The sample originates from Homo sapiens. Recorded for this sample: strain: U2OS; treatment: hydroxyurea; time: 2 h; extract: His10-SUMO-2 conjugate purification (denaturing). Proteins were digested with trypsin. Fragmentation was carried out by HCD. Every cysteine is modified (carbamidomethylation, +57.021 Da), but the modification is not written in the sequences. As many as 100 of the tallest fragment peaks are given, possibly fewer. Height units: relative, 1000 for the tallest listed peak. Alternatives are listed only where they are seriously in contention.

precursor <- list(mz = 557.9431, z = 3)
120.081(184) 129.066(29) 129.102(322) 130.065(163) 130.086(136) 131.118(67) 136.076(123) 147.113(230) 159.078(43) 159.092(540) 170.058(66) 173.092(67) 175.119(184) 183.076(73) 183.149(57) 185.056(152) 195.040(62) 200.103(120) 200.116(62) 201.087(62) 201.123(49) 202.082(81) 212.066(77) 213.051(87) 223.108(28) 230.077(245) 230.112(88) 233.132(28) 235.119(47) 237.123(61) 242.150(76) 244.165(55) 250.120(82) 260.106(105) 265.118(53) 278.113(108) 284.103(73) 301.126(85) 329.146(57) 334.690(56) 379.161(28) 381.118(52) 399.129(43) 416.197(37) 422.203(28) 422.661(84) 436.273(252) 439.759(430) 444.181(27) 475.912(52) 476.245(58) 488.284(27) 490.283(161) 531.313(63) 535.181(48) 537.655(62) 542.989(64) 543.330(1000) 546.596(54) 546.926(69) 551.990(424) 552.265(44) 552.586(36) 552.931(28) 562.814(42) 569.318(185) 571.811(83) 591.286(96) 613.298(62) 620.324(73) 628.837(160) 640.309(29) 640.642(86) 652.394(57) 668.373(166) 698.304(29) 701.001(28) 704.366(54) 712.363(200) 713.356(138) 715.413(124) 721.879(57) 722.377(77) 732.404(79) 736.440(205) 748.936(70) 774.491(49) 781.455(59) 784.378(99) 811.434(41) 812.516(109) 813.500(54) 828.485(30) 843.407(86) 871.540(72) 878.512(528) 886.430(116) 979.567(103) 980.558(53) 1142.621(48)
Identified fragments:
- 129.102: y1-18
- 130.086: y1-17
- 136.076: immonium Y
- 147.113: y1
- 159.092: immonium W
- 202.082: a2
- 212.066: b2-18
- 213.051: b2-17
- 230.077: b2
- 334.690: y6^2+
- 379.161: internal NYT
- 399.129: b3-17
- 439.759: y8^2+
- 490.283: y9^2+
- 531.313: y5
- 552.265: prec-17^3+
- 562.814: y10-18^2+
- 571.811: y10^2+
- 620.324: y11-17^2+
- 628.837: y11^2+
- 668.373: y6
- 698.304: b12-17^2+
- 713.356: y12-17^2+
- 721.879: y12^2+
- 722.377: y12^2+ 13C
- 781.455: y7
- 878.512: y8
- 979.567: y9
- 1142.621: y10
Sequences that fit:
1. DNWNYTPLHEAAIK 0.99
Elemental formula: C76H110N20O23; Precursor mass error: +1.3 ppm; Bond coverage: 9 of 13; Order taken from the database: D1-N2, E10-I13